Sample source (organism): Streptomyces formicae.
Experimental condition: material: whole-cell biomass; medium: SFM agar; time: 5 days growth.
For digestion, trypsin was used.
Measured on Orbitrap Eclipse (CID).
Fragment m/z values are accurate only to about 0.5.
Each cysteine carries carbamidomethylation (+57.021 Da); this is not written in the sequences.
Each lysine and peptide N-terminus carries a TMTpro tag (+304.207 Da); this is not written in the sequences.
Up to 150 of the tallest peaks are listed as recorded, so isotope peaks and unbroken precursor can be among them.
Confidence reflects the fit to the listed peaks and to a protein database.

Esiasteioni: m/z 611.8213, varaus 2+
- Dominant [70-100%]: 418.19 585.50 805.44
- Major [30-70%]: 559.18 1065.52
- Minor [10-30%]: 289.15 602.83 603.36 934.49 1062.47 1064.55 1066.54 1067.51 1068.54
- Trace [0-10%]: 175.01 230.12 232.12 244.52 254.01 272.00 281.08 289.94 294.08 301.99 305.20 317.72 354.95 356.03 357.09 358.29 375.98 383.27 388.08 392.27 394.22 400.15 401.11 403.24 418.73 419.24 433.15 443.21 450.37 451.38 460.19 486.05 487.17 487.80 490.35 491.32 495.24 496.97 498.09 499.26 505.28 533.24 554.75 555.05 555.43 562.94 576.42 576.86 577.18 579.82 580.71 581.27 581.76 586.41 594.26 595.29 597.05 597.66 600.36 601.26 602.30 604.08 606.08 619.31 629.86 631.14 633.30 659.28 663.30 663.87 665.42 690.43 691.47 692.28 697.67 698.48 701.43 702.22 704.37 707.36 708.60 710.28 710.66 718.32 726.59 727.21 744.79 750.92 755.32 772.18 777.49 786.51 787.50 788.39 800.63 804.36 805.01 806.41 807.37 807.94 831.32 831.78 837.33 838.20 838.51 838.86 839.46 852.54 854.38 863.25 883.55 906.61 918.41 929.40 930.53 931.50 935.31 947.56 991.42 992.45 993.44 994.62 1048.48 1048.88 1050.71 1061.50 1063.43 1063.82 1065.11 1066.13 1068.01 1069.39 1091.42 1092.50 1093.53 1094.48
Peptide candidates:
  SLNADEGGR (0.99)
Mods: only the fixed ones
Calculated mass: 1221.6274 Da
Error: +0.5 ppm
Intensity explained: 37%
From protein: Transcriptional regulator, TetR family (KY5_5697, A0A291QH00)
Neutral mass: 1221.628 Da
Stretches of unproven order: none
Ions assigned:
b5: 805.44
y4: 418.19
parent-H2O 2+: 602.83
b6: 934.49
y3: 289.15
b2: 505.28
b8: 1048.48
b1: 392.27
b4: 690.43
y8: 831.32
b5 isotope: 806.41
y4-H2O: 400.15
y7: 718.32
b7: 991.42
b3: 619.31
b5-NH3: 788.39
b4 isotope: 691.47
b6 isotope: 935.31
b7 isotope: 992.45